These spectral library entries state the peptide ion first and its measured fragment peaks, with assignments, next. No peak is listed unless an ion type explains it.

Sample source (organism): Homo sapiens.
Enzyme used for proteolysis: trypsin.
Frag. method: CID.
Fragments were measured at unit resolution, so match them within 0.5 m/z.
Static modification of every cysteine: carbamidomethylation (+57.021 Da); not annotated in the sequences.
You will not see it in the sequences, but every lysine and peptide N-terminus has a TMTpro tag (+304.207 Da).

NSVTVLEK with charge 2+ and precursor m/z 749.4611
-----
  451.47:78 "y(1)"
  580.42:28 "y(2)"
  605.49:20 "b(3)"
  693.52:37 "y(3)"
  706.54:25 "b(4)"
  740.70:100 "parent-H2O++"
  805.65:24 "b(5)"
  893.74:53 "y(5)"
  918.73:32 "b(6)"
  1047.83:39 "b(7)"
  1079.91:38 "y(7)"
-----
Assignment confidence: near certain

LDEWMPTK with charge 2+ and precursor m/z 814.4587
-----
  418.37:16 "b(1)"
  451.43:27 "y(1)"
  533.44:36 "b(2)"
  649.50:100 "y(3)"
  650.56:8 "y(3) isotope"
  662.40:25 "b(3)"
  780.57:32 "y(4)"
  781.60:11 "y(4) isotope"
  848.56:37 "b(4)"
  951.54:8 "a(5)"
  966.69:13 "y(5)"
  979.59:69 "b(5)"
  980.65:12 "b(5) isotope"
  1077.74:7 "y(6)-H2O"
  1095.68:29 "y(6)"
  1210.76:15 "y(7)"
-----
Assignment confidence: near certain